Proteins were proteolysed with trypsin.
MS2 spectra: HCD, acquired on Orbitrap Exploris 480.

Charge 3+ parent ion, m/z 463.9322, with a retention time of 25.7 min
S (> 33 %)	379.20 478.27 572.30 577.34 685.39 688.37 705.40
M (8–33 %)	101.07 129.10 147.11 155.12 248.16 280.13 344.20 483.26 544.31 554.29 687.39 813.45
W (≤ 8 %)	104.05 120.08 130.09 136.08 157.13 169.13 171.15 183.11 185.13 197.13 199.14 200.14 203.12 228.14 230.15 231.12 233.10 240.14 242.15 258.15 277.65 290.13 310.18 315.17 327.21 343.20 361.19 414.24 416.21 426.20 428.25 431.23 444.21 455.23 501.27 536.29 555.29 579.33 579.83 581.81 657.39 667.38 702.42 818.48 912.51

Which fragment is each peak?
147.11  y1
248.16  y2
379.20  y3
478.27  y4
577.34  y5
705.40  y6
818.48  y7
258.15  b2
315.17  b3
414.24  b4
501.27  b5
572.30  b6
685.39  b7
343.20  b7²⁺
813.45  b8
912.51  b9
129.10  y1-H2O
130.09  y1-NH3
361.19  y3-H2O
687.39  y6-H2O
688.37  y6-NH3
344.20  y6-H2O²⁺
240.14  b2-H2O
483.26  b5-H2O
554.29  b6-H2O
277.65  b6-H2O²⁺
667.38  b7-H2O
230.15  a2
544.31  a6
657.39  a7
157.13  internal AL-CO
171.15  internal VV-CO
185.13  internal AL
199.14  internal VV
200.14  internal QV-CO
203.12  internal VM-CO
228.14  internal QV
231.12  internal VM
233.10  internal MT
242.15  internal LQ
327.21  internal QVV
431.23  internal VVMT
101.07  imm. Q
104.05  imm. M

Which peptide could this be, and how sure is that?
KEGVSALQVVMTK 0.99

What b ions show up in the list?
b2, b3, b4, b5, b6, b7, b8 and b9.

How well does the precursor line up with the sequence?
We calculate m/z 463.9305, so the error is +3.6 ppm.